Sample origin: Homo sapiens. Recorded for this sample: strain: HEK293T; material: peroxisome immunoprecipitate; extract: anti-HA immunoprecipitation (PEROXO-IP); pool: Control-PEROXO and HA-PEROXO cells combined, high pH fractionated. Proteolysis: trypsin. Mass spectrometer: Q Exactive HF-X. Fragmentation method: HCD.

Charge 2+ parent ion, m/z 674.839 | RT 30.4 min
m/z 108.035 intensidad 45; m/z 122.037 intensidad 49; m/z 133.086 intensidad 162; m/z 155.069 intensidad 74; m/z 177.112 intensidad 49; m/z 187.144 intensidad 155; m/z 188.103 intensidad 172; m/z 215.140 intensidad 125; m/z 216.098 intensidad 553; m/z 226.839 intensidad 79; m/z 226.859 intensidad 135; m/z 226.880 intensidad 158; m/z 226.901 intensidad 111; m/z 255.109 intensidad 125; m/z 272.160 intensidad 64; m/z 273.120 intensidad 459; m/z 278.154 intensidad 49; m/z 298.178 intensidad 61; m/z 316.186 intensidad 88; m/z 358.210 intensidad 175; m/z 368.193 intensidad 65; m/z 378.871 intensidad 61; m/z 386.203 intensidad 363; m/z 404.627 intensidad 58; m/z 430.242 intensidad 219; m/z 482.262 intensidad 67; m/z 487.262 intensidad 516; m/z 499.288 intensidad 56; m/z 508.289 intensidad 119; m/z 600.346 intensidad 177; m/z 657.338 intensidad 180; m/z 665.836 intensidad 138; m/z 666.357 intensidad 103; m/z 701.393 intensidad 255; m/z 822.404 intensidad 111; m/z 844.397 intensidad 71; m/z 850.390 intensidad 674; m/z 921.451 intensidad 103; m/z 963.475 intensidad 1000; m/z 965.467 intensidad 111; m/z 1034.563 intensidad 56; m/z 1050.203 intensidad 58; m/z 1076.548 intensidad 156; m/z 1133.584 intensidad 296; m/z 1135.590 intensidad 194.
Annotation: 187.14 [internal-TI-CO], 188.10 [a2], 215.14 [internal-TI], 216.10 [b2], 255.11 [b3-H2O], 272.16 [internal-TGI], 273.12 [b3], 358.21 [a4], 368.19 [b4-H2O], 386.20 [b4], 430.24 [y4], 482.26 [b5-NH3], 487.26 [y5], 499.29 [b5], 600.35 [y6], 665.84 [p-H2O++], 701.39 [y7], 850.39 [y8], 963.48 [y9], 1133.58 [y11]
Call: NTGIIC[Methylthio]TIGPASR 99%
PTMs: methylthio (MMTS) blocking on C6
Monoisotopic mass: 1347.6639 Da
Share of listed intensity explained: 70%
Protein: Pyruvate kinase PKM (PKM, P14618)
Position in protein: 44-56
Taxon: Homo sapiens
Observed mass: 1347.663 Da